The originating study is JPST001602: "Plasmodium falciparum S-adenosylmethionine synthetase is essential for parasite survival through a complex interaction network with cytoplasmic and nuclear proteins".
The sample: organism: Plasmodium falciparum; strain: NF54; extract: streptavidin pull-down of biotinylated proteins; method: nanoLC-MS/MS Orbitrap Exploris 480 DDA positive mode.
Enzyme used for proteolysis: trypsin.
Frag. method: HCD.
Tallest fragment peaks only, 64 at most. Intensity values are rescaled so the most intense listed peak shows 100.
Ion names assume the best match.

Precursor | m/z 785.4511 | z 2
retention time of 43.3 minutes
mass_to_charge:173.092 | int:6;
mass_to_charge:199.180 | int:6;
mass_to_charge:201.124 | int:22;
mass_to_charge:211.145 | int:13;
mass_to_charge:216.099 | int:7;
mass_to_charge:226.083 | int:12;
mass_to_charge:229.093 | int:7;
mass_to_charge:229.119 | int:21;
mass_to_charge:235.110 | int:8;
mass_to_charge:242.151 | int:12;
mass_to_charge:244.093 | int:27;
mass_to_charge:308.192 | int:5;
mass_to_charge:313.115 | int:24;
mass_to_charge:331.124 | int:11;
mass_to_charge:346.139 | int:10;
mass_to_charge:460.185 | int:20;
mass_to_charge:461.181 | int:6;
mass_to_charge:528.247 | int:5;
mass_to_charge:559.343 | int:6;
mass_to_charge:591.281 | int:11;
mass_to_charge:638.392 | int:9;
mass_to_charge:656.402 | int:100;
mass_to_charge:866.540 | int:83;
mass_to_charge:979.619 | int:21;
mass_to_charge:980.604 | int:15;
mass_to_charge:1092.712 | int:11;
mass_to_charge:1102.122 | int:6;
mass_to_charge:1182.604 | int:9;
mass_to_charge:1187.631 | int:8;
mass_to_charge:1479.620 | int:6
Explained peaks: 656.40 = y6; 866.54 = y8; 244.09 = b2; 313.12 = b3-H2O; 979.62 = y9; 460.19 = b4-H2O; 211.15 = internal LP; 226.08 = b2-H2O; 331.12 = b3; 1092.71 = y10; 591.28 = b5; 638.39 = y6-H2O; 235.11 = internal SF; 216.10 = a2; 559.34 = y5
ID: NESFLLPLPPLTTK (0.99)
Modifications: none | Chemical formula: C74H120N16O21 | Mass error: +4.0 ppm | Matched intensity: 71% | Observed mass: 1568.888 Da